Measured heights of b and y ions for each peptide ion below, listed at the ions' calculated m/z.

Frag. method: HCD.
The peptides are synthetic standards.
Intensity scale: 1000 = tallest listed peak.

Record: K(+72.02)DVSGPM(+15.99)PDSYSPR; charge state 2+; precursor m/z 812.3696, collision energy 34
175.119 <299> y1, 272.172 <217> y2, 316.150 <1000> b2, 359.204 <176> y3,
411.193 <26> y7^2+, 415.219 <582> b3, 502.251 <79> b4, 522.267 <73> y4,
533.237 <150> y9^2+, 559.272 <68> b5, 561.748 <52> y10^2+, 609.299 <449> y5,
724.326 <44> y6, 803.360 <65> b7, 821.379 <854> y7, 968.414 <69> y8,
1065.467 <263> y9, 1122.488 <333> y10, 1209.521 <442> y11, 1308.589 <86> y12

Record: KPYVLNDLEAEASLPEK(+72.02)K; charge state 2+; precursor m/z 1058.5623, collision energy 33
147.113 <72> y1, 226.155 <97> b2, 347.229 <464> y2, 389.218 <86> b3,
476.271 <59> y3, 488.287 <159> b4, 572.306 <20> b10^2+, 573.324 <1000> y4,
601.371 <91> b5, 636.827 <22> b11^2+, 686.408 <88> y5, 715.414 <23> b6,
758.380 <13> y13^2+, 773.440 <64> y6, 830.441 <86> b7, 844.477 <88> y7,
943.525 <43> b8, 973.520 <53> y8, 1044.557 <88> y9, 1072.567 <72> b9,
1143.604 <63> b10, 1173.600 <53> y10, 1272.647 <57> b11, 1286.684 <55> y11,
1343.684 <65> b12, 1401.711 <46> y12, 1430.716 <64> b13, 1515.754 <85> y13,
1543.800 <132> b14, 1628.838 <55> y14, 1727.906 <20> y15, 1769.896 <21> b16

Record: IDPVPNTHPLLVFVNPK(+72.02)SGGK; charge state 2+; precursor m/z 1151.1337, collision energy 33
147.113 <61> y1, 204.134 <100> y2, 229.118 <92> b2, 261.156 <199> y3,
326.171 <377> b3, 348.188 <462> y4, 425.239 <67> b4, 548.304 <91> y5,
645.357 <1000> y6, 759.400 <490> y7, 858.468 <232> y8, 874.442 <223> b8,
939.018 <685> y17^2+, 1005.536 <271> y9, 1037.078 <325> y19^2+, 1104.605 <253> y10,
1197.663 <72> b11, 1217.689 <143> y11, 1296.731 <71> b12, 1330.773 <70> y12,
1427.826 <962> y13, 1443.799 <65> b13, 1564.885 <85> y14, 1877.028 <163> y17

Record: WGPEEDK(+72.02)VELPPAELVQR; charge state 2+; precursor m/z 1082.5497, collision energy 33
175.119 <164> y1, 303.178 <116> y2, 515.330 <61> y4, 599.246 <37> b5,
812.462 <96> y7, 909.515 <1000> y8, 914.389 <44> b7, 1013.457 <42> b8,
1022.599 <158> y9, 1142.500 <41> b9, 1151.642 <332> y10, 1250.710 <186> y11,
1450.826 <142> y12, 1565.853 <128> y13

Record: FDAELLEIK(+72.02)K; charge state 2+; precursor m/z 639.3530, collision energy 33
147.113 <220> y1, 263.103 <1000> b2, 334.140 <413> b3, 347.229 <759> y2,
460.313 <411> y3, 463.182 <172> b4, 576.266 <60> b5, 589.356 <432> y4,
702.440 <688> y5, 815.524 <622> y6, 818.393 <26> b7, 944.566 <247> y7,
1015.603 <445> y8, 1130.630 <220> y9

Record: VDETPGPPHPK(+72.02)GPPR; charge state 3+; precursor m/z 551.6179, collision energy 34
175.119 <1000> y1, 215.103 <174> b2, 344.145 <75> b3, 362.211 <83> y6^2+,
369.224 <216> y3, 430.741 <68> y7^2+, 479.267 <45> y8^2+, 527.793 <331> y9^2+,
556.304 <199> y10^2+, 604.830 <546> y11^2+, 723.415 <340> y6, 777.389 <69> y14^2+,
860.474 <71> y7, 957.526 <148> y8, 1054.579 <45> y9

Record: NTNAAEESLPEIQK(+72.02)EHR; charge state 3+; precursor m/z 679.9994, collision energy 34
175.119 <104> y1, 216.098 <229> b2, 312.178 <81> y2, 330.141 <26> b3,
401.178 <49> b4, 441.220 <36> y3, 441.743 <18> y6^2+, 472.215 <7> b5,
554.791 <366> y8^2+, 611.333 <42> y9^2+, 641.337 <99> y4, 654.849 <15> y10^2+,
719.370 <32> y11^2+, 769.395 <128> y5, 783.892 <30> y12^2+, 819.410 <36> y13^2+,
854.929 <14> y14^2+, 882.479 <128> y6, 911.950 <14> y15^2+, 1011.522 <81> y7,
1108.575 <1000> y8, 1221.659 <56> y9, 1308.691 <82> y10, 1437.733 <34> y11,
1566.776 <18> y12, 1637.813 <6> y13

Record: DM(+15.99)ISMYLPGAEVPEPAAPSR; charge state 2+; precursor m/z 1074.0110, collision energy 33
175.119 <1000> y1, 263.070 <511> b2, 376.154 <568> b3, 463.186 <652> b4

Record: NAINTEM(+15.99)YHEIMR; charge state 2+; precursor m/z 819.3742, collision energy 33
175.119 <509> y1, 186.087 <1000> b2, 299.171 <579> b3, 306.159 <197> y2,
419.243 <226> y3, 548.286 <289> y4, 613.271 <49> y9^2+, 670.292 <139> y10^2+,
685.345 <365> y5, 726.834 <69> y11^2+, 848.408 <294> y6, 995.444 <168> y7,
1124.486 <150> y8, 1225.534 <148> y9, 1339.577 <347> y10

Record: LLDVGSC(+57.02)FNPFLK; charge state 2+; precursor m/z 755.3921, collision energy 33
147.113 <392> y1, 227.175 <399> b2, 260.197 <59> y2, 342.202 <1000> b3,
504.318 <680> y4, 618.361 <202> y5, 765.429 <105> y6, 925.460 <109> y7,
1012.492 <163> y8, 1069.514 <963> y9, 1168.582 <221> y10, 1283.609 <415> y11

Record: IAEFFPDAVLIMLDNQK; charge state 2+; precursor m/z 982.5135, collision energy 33
147.113 <163> y1, 185.128 <536> b2, 314.171 <528> b3, 389.214 <181> y3,
461.239 <150> b4, 504.241 <188> y4, 617.325 <294> y5, 748.366 <492> y6,
861.450 <296> y7, 974.534 <384> y8, 1073.602 <118> y9, 1144.639 <156> y10,
1259.666 <98> y11, 1356.719 <1000> y12, 1503.788 <166> y13, 1650.856 <46> y14

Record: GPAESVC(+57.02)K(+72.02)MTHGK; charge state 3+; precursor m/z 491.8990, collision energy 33
147.113 <125> y1, 155.081 <1000> b2, 204.134 <525> y2, 226.119 <309> b3,
287.144 <46> y5^2+, 341.193 <473> y3, 355.161 <127> b4, 387.202 <56> y6^2+,
442.241 <561> y4, 541.262 <44> b6, 573.281 <742> y5, 773.397 <640> y6

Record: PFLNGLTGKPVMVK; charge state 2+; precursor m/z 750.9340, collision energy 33
147.113 <1000> y1, 245.128 <759> b2, 246.181 <53> y2, 358.213 <141> b3,
377.222 <89> y3, 573.343 <205> y5, 758.459 <102> y7, 859.507 <69> y8,
1029.613 <80> y10

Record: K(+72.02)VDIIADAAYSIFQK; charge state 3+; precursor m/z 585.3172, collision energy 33
147.113 <170> y1, 275.171 <237> y2, 300.192 <230> b2, 321.197 <62> b5^2+,
356.716 <155> b6^2+, 393.213 <74> y6^2+, 414.229 <118> b7^2+, 415.219 <605> b3,
422.240 <664> y3, 449.748 <85> b8^2+, 485.266 <21> b9^2+, 528.303 <909> b4,
535.324 <249> y4, 557.282 <39> y10^2+, 622.356 <983> y5, 641.387 <612> b5,
712.424 <192> b6, 785.419 <1000> y6, 827.451 <534> b7, 856.456 <490> y7,
898.488 <118> b8, 927.493 <111> y8, 969.525 <82> b9, 1042.520 <115> y9,
1113.557 <56> y10